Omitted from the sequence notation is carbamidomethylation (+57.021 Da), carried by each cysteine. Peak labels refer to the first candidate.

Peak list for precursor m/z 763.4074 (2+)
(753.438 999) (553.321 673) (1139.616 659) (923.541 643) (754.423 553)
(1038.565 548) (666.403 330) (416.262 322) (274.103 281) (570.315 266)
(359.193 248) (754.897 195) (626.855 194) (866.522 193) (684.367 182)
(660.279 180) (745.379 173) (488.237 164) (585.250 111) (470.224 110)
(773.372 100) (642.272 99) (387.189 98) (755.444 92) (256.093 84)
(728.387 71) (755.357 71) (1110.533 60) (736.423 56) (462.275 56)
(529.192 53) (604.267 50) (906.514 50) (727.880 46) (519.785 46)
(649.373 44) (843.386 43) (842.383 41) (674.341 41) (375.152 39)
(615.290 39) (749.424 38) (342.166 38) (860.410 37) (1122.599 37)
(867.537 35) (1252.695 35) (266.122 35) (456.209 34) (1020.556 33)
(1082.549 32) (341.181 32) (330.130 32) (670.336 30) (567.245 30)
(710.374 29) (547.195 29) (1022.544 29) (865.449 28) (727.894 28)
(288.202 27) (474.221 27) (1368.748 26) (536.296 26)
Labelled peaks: 288.202 is y2; 416.262 is y3; 553.321 is y4; 666.403 is y5; 753.438 is y6; 866.522 is y7; 923.541 is y8; 462.275 is y8^2+; 1038.565 is y9; 519.785 is y9^2+; 1139.616 is y10; 570.315 is y10^2+; 1252.695 is y11; 626.855 is y11^2+; 684.367 is y12^2+; 727.880 is y13^2+; 274.103 is b3; 387.189 is b4; 488.237 is b5; 660.279 is b7; 773.372 is b8; 860.410 is b9; 1110.533 is b11; 536.296 is y4-17; 649.373 is y5-17; 736.423 is y6-17; 906.514 is y8-17; 1020.556 is y9-18; 1122.599 is y10-17; 256.093 is b3-18; 470.224 is b5-18; 585.250 is b6-18; 642.272 is b7-18; 755.357 is b8-18; 842.383 is b9-18; 359.193 is a4; 1082.549 is a11; 754.897 is parent-17^2+; 266.122 is HQ internal; 728.387 is y13^2+ isotope; 843.386 is b9-18 isotope
Candidate sequences:
- ASDITDGLSLHQIR	0.99
Mods: none
Monoisotopic mass: 1524.7896 Da
Explained intensity: 83%
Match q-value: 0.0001
Observed mass: 1524.800 Da
Stretches of unproven order: I13-R14

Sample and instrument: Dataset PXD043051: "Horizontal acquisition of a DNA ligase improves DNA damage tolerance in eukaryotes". Organism: Adineta vaga. Sample details: material: whole animal soluble protein extract. Enzymatic digestion was performed using trypsin. Instrument: timsTOF Pro.